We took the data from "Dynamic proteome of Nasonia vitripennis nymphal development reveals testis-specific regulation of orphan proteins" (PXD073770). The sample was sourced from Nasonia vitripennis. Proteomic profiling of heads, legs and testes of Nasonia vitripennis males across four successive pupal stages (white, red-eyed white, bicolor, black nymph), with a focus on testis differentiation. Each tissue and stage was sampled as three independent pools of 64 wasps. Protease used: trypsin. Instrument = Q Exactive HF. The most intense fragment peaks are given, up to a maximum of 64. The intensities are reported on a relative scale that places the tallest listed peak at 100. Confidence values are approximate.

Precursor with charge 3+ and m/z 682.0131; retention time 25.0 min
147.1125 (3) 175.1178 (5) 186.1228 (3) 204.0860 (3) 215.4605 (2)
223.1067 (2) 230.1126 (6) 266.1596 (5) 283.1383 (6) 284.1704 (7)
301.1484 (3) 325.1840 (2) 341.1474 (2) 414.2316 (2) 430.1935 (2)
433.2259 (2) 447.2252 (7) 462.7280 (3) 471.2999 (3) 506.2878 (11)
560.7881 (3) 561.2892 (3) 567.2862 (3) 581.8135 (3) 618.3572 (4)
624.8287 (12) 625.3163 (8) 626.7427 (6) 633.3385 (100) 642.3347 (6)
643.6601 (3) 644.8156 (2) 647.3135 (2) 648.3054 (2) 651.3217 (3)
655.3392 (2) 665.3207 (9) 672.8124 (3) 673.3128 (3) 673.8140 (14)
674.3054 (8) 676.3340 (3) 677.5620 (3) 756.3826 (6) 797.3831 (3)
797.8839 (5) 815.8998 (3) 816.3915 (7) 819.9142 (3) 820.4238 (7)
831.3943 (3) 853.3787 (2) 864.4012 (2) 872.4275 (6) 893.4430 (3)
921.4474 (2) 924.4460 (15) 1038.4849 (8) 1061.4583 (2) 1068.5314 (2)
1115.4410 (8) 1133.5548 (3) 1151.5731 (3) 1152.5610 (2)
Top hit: DGKIENVHLNPDTNNVHK (confidence 99%)
Formula: C86H138N28O30 | Theoretical neutral mass: 2043.0134 Da | Mass error: +2.0 ppm | Intensity explained: 27% | Bond coverage: 9 of 17 | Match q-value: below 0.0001 | From protein: Guanine deaminase (100122760, A0A7M7LRT1) | Protein's organism: Nasonia vitripennis | Observed mass: 2043.017 Da | Order not fixed by the main ion series: D1-K3, E5-V7, P11-N15
Annotation: 147.1125 y1; 266.1596 y2-H2O; 283.1383 b3-H2O; 284.1704 y2; 301.1484 b3; 325.1840 int LNP; 414.2316 b4; 447.2252 b8^2; 462.7280 y8^2; 560.7881 b10^2; 561.2892 b10^2 isotope; 567.2862 y10-H2O^2; 644.8156 y11^2; 676.3340 prec-NH3^3; 756.3826 b7; 815.8998 y14^2; 831.3943 b15^2; 872.4275 y15^2; 893.4430 b8; 924.4460 y8; 1038.4849 y9; 1133.5548 y10-H2O; 1151.5731 y10